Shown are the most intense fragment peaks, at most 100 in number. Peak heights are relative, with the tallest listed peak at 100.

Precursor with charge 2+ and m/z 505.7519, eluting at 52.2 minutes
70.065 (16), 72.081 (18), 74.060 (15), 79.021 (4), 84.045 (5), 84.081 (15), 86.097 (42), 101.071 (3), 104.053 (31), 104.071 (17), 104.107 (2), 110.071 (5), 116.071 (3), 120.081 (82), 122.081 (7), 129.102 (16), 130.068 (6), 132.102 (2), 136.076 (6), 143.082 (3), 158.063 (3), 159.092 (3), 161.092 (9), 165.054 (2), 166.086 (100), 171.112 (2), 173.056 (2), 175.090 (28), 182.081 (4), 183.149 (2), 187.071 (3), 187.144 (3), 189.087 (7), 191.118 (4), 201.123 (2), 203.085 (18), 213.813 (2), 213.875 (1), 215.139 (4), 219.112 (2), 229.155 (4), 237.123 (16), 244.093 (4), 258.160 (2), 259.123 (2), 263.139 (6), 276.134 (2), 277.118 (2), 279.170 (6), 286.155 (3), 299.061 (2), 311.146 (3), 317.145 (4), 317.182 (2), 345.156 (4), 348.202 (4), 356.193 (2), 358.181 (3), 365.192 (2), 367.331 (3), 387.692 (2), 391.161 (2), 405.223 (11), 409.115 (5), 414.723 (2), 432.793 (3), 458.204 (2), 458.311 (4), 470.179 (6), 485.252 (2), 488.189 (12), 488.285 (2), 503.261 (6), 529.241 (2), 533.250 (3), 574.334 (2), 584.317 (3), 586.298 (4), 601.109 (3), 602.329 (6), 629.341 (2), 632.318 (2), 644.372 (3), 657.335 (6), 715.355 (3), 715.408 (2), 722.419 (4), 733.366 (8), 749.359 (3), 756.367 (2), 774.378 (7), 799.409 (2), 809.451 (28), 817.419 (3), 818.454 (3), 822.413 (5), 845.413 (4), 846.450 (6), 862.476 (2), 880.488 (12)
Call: TSKWVGDAF
ID confidence: 99%
Calculated monoisotopic mass: 1009.4869 Da
Mass error: +2.3 ppm
Explained intensity: 42%
Bonds covered: 6 of 8
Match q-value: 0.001
Protein: H(+)/Cl(-) exchange transporter 3 (CLCN3, P51790)
Measured neutral mass: 1009.489 Da
Order not shown by the fragments: T1-S2, G6-D7
Annotated peaks: 72.081 imm V; 74.060 a1; 84.081 imm K-NH3; 120.081 imm F; 159.092 imm W; 161.092 a2; 166.086 y1; 189.087 b2; 219.112 y2-H2O; 237.123 y2; 244.093 int(GDA); 317.182 b3; 387.692 b7++; 391.161 y4-H2O; 458.204 int(WVGD); 485.252 b4-H2O; 503.261 b4; 574.334 a5; 584.317 b5-H2O; 602.329 b5; 756.367 b7-H2O; 774.378 b7; 817.419 a8; 822.413 y7; 845.413 b8
Likely interfering peptide: MASSRVTLF, 2+, precursor 506.27. Ions: 203.085 b2; 279.170 y2; 533.250 b5; 632.318 b6; 722.419 y6; 733.366 b7; 809.451 y7; 846.450 b8; 880.488 y8

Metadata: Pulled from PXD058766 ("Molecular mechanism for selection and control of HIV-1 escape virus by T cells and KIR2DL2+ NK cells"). The study covers Homo sapiens and Human immunodeficiency virus 1. Recorded for this sample: strain: CD4.221-C*12:02; material: B lymphoblastoid cells; treatment: HIV-1 NL4-3 PolV472A infection; genotype: virus Pol V472A mutant; time: 3 days post infection; extract: HLA class I peptides (W6/32 immunoprecipitation); fraction: odd fraction pool. Enzyme: none (no digestion step). Note that the instrument was Q Exactive HF.